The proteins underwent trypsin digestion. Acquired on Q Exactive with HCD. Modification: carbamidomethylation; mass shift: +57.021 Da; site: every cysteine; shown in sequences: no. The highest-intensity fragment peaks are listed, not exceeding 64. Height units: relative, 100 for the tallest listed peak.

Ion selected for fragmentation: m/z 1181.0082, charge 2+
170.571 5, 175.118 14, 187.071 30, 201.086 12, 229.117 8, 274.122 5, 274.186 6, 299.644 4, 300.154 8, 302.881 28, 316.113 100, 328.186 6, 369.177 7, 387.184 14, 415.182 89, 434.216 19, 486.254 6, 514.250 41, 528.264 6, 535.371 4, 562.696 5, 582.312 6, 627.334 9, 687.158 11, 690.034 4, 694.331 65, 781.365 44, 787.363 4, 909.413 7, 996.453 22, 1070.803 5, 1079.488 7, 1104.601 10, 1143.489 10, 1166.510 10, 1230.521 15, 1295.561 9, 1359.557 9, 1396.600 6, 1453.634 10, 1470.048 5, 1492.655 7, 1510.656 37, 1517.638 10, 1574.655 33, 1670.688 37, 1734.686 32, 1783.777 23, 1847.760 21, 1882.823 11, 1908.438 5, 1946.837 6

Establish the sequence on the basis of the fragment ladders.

The 2+ precursor ion, m/z 1181.0082, has neutral mass 2360.002 Da.

y series, reading in from the C-terminus, initial value water plus a proton (19.018):
y1 175.118: +156.100 = R
y2 274.186: +99.068 = V
y3 434.216: +160.030 = C(+57.02)
y5 694.331: +260.115 = possibly L/I + M(+15.99), or P + Y
y6 781.365: +87.034 = S
y7 909.413: +128.048 = Q
y8 996.453: +87.040 = S
y9 1143.489: +147.036 = M(+15.99)
y10 1230.521: +87.032 = S
y11 1359.557: +129.036 = E
y13 1517.638: +158.081 = possibly A + S, or G + T
y14 1574.655: +57.017 = G
y15 1734.686: +160.031 = C(+57.02)
y16 1847.760: +113.074 = L/I
y17 1946.837: +99.077 = V
MH+ - last y ion: 414.17 = an open gap

b series, N-terminal end first, starting from the mass of a proton (1.007):
b? 187.071: +186.064 = possibly W, or A + D, or E + G
b? 316.113: +129.042 = E
b? 415.182: +99.069 = V
b? 514.250: +99.068 = V
b? 627.334: +113.084 = L/I
b? 787.363: +160.029 = C(+57.02)

Sequence with mass gaps: [186.064 Da]EVVLCG[158.081 Da]ESM[Oxidation]SQS[260.115 Da]CVR. Leu and Ile weigh the same, so both are written L.

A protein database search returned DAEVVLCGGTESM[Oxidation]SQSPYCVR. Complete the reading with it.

186.064 Da is DA, whose residues add up to 186.064.
158.081 Da is GT, whose residues add up to 158.069.
260.115 Da is PY, whose residues add up to 260.116.
Total: 2360.008 Da calculated, 2360.002 Da from the precursor.

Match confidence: 0.99
Matched peaks: 175.118 (y1) | 187.071 (b2) | 201.086 (internal AE) | 229.117 (internal EV) | 274.122 (internal LC) | 274.186 (y2) | 300.154 (internal AEV) | 316.113 (b3) | 328.186 (internal EVV) | 387.184 (a4) | 415.182 (b4) | 434.216 (y3) | 486.254 (a5) | 514.250 (b5) | 627.334 (b6) | 694.331 (y5) | 781.365 (y6) | 787.363 (b7) | 909.413 (y7) | 996.453 (y8) | 1079.488 (y9-CH4SO) | 1143.489 (y9) | 1230.521 (y10) | 1295.561 (y11-CH4SO) | 1359.557 (y11) | 1453.634 (y13-CH4SO) | 1510.656 (y14-CH4SO) | 1517.638 (y13) | 1574.655 (y14) | 1670.688 (y15-CH4SO) | 1734.686 (y15) | 1783.777 (y16-CH4SO) | 1847.760 (y16) | 1946.837 (y17)